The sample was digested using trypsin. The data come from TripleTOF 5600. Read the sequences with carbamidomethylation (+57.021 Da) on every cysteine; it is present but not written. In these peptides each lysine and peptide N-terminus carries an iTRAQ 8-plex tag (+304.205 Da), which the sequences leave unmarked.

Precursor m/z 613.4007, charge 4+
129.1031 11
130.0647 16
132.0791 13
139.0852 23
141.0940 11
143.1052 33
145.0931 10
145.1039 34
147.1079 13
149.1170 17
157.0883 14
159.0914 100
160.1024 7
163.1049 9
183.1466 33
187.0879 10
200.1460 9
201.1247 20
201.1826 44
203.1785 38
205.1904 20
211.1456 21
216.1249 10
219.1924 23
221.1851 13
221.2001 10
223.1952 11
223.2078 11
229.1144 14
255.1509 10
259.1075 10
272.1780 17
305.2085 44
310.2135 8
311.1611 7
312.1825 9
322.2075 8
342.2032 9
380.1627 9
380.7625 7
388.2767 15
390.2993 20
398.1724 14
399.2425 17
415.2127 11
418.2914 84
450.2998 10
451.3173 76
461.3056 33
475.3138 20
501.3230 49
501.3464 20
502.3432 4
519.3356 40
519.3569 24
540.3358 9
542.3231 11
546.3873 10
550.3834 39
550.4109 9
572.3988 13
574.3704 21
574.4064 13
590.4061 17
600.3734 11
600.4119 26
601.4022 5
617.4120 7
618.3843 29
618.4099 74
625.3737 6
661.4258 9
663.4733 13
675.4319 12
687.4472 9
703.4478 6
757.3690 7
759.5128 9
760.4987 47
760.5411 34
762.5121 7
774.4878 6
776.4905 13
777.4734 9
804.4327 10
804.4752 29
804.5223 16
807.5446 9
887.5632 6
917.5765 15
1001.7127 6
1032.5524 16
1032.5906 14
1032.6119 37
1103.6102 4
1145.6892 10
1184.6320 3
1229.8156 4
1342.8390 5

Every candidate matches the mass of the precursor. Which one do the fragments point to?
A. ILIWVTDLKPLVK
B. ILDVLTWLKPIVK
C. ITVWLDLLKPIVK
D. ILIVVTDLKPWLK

Answer: C
Ion types: b and y; matched: 6 for A, 6 for B, 10 for C and 2 for D.

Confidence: 99%
Explained peaks: y1 = 451.3173, y2 = 550.3834, y3 = 663.4733, y4++ = 380.7625, b1 = 418.2914, b2 = 519.3356, b3 = 618.4099, b5 = 917.5765, b6 = 1032.6119, b7 = 1145.6892, b3-H2O = 600.4119, a1 = 390.2993, a3 = 590.4061, internal-PIV = 310.2135, internal-LDL = 342.2032, immonium W = 159.0914